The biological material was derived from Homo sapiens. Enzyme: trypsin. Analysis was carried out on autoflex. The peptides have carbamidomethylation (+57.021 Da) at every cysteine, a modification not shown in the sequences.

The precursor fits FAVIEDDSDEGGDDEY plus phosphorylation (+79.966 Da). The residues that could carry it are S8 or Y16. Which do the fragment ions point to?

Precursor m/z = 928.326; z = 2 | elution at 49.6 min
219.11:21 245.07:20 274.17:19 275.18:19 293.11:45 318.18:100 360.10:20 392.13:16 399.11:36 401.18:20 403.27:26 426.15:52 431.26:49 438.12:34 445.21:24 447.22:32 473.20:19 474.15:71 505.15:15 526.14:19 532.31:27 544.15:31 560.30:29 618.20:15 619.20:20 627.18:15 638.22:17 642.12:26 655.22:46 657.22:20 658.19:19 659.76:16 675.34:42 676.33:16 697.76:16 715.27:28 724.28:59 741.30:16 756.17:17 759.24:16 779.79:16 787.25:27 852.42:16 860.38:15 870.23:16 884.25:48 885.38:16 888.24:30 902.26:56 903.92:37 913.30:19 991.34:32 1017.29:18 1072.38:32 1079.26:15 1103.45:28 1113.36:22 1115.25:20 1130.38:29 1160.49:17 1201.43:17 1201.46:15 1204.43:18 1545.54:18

There is a fit between y3 at 426.15, y6 at 655.22 and b9 at 1072.38 and S8, and none between y3 at 426.15, y6 at 655.22 and b9 at 1072.38 and Y16. The answer is S8, corresponding to FAVIEDDS[+79.9663]DEGGDDEY.

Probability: 0.99
Peaks accounted for: 426.15 -> y3, 655.22 -> y6, 219.11 -> b2, 318.18 -> b3, 431.26 -> b4, 560.30 -> b5, 675.34 -> b6, 1072.38 -> b9, 1201.43 -> b10, 1545.54 -> b14, 293.11 -> y2-H2O, 1103.45 -> b10-H3PO4, 403.27 -> a4, 532.31 -> a5, 360.10 -> EDD internal